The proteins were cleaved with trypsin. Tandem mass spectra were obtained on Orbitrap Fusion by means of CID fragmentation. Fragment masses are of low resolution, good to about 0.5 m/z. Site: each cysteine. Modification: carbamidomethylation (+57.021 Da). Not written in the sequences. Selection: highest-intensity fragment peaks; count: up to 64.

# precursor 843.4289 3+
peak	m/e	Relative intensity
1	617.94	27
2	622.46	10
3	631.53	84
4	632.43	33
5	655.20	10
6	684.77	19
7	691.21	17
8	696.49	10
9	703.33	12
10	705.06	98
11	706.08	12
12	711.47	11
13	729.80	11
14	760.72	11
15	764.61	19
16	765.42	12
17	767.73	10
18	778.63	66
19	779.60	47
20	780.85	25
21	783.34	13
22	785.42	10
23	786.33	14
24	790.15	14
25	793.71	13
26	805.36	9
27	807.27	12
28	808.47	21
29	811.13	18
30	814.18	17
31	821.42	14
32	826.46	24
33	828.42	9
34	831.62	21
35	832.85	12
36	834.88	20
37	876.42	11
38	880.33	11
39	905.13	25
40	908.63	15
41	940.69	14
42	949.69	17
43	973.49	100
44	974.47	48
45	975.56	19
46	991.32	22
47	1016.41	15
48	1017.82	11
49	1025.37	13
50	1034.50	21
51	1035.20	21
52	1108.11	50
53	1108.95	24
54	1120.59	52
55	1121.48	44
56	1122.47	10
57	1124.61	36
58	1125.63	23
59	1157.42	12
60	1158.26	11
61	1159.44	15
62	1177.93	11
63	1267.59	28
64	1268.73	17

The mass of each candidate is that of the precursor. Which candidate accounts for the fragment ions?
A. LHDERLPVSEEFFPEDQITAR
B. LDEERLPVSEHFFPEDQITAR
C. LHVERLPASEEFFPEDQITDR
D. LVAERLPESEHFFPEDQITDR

Final answer: D, LVAERLPESEHFFPEDQITDR. Per candidate, the matched b and y ions number 7 for A, 4 for B, 12 for C and 17 for D.

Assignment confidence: near certain
Fragment ions: 973.49 y8; 705.06 b12++; 631.53 b11++; 778.63 b13++; 1120.59 y9; 974.47 y8 13C; 1121.48 y9 13C; 1124.61 b10; 1267.59 y10; 1125.63 b10 13C; 811.13 y13++; 1268.73 y10 13C; 908.63 b8; 703.33 y11++; 876.42 y7